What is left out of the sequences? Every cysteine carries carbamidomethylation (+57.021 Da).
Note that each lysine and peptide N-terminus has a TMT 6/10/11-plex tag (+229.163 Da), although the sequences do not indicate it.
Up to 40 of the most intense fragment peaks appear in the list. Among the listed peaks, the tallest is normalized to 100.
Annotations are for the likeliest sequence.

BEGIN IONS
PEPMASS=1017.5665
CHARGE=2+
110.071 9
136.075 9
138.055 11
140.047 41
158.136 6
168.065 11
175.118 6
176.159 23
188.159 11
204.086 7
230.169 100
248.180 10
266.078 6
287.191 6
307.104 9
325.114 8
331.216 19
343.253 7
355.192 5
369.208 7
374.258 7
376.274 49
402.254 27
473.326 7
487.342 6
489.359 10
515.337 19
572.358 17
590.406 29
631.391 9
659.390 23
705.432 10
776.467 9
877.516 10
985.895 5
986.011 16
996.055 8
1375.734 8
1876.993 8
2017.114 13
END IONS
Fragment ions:
* 376.27 = y1
* 489.36 = y2
* 590.41 = y3
* 705.43 = y4
* 776.47 = y5
* 877.52 = y6
* 1375.73 = y10
* 331.22 = b1
* 402.25 = b2
* 515.34 = b3
* 572.36 = b4
* 659.39 = b5
* 374.26 = a2
* 487.34 = a3
* 631.39 = a5
* 230.17 = whole tag
Ranked matches:
#1 TALGSPNTWTADTIK | 99%
Chemical formula: C85[13C]8H150N20[15N]2O28 | Theoretical neutral mass: 2033.1199 Da | Precursor error: -0.7 ppm | Explained intensity: 58% | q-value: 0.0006 | Protein: Stereocilin LRR domain-containing protein (NEMVEDRAFT_v1g200209, A7RPL8) | Residues: 339-353 | Species: Nematostella vectensis | Precursor neutral mass: 2033.118 Da

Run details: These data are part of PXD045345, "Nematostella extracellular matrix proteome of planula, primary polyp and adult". organism=Nematostella vectensis. Conditions of this sample: material: decellularized mesoglea (extracellular matrix). Digestion was done with trypsin. What were the spectra measured on? Q Exactive.